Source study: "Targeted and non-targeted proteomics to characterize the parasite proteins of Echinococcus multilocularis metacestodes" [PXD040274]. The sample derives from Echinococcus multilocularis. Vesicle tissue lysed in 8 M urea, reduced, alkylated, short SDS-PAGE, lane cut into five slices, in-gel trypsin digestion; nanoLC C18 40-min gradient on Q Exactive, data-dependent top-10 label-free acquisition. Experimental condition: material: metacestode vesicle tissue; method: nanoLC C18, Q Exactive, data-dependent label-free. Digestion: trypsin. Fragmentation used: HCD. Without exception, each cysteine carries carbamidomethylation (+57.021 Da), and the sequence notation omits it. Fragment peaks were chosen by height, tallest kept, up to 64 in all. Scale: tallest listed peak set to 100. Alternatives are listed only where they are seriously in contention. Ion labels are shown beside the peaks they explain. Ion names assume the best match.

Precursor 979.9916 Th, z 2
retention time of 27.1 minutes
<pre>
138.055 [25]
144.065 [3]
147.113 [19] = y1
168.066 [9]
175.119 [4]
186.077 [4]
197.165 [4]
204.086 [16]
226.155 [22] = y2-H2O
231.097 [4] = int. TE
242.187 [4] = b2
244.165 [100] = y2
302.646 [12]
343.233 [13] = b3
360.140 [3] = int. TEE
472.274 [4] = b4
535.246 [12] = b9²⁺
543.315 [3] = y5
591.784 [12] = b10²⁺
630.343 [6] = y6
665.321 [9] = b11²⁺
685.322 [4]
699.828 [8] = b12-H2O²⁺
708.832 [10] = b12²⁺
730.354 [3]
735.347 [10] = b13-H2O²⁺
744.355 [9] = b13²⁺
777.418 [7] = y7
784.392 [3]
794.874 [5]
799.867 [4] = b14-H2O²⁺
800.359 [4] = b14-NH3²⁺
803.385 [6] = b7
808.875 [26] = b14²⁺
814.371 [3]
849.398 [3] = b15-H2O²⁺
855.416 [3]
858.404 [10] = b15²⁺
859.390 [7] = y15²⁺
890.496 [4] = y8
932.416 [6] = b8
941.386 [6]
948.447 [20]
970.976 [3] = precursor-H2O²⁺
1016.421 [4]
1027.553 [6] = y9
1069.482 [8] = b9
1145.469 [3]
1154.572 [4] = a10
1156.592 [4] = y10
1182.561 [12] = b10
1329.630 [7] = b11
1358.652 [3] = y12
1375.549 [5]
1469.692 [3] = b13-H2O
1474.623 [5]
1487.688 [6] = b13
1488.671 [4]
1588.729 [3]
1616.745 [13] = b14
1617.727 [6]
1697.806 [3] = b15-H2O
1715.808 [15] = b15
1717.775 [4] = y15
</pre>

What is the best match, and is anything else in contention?
KLTEESDEHLFSAEVPK (high, 99%)